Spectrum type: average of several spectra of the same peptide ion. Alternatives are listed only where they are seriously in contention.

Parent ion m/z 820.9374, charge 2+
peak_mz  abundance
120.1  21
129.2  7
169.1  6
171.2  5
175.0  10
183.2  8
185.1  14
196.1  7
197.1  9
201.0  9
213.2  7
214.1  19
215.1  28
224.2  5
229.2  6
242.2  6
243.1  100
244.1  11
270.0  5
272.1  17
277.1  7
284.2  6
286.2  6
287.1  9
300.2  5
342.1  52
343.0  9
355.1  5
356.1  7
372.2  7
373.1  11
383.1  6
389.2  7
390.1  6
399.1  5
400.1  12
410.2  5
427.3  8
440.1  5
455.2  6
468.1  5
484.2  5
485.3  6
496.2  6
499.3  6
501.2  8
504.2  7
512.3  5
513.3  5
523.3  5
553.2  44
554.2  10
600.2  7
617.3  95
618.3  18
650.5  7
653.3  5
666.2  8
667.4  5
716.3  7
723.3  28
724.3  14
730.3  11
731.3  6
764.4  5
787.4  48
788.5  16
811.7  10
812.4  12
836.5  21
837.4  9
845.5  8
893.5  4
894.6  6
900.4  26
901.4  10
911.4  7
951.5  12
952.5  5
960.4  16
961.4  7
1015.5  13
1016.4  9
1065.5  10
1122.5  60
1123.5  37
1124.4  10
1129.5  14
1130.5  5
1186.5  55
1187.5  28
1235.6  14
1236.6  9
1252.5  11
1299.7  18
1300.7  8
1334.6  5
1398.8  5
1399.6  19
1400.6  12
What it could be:
#1 IEVIGNDLGLPM[+15.9949]TPR, probability 0.99
Modified residues: oxidation on M12 | Chemical formula: C71H121N19O23S | Theoretical neutral mass: 1639.8603 Da | Share of listed intensity explained: 53% | Bond coverage: 13 of 14
Assignments:
| m/z | ion |
|---|---|
| 175.0 | y(1) |
| 215.1 | a(2) |
| 243.1 | b(2) |
| 272.1 | y(2) |
| 342.1 | b(3) |
| 355.1 | y(3)-H2O |
| 356.1 | y(3)-NH3 |
| 373.1 | y(3) |
| 427.3 | a(4) |
| 455.2 | b(4) |
| 484.2 | a(5) |
| 512.3 | b(5) |
| 600.2 | y(5)-NH3 |
| 617.3 | y(5) |
| 618.3 | y(5) 13C |
| 723.3 | b(7)-H2O |
| 730.3 | y(6) |
| 731.3 | y(6) 13C |
| 764.4 | y(14)++ |
| 787.4 | y(7) |
| 788.5 | y(7) 13C |
| 811.7 | p-H2O++ |
| 836.5 | b(8)-H2O |
| 837.4 | b(8)-H2O 13C |
| 893.5 | b(9)-H2O |
| 900.4 | y(8) |
| 901.4 | y(8) 13C |
| 911.4 | b(9) |
| 1015.5 | y(9) |
| 1016.4 | y(9) 13C |
| 1129.5 | y(10) |
| 1130.5 | y(10) 13C |
| 1186.5 | y(11) |
| 1187.5 | y(11) 13C |
| 1299.7 | y(12) |
| 1300.7 | y(12) 13C |
| 1398.8 | y(13) |

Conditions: Organism: Zea mays. The fragmentation method was HCD. The fragment scans are low resolution (about ±0.5 m/z).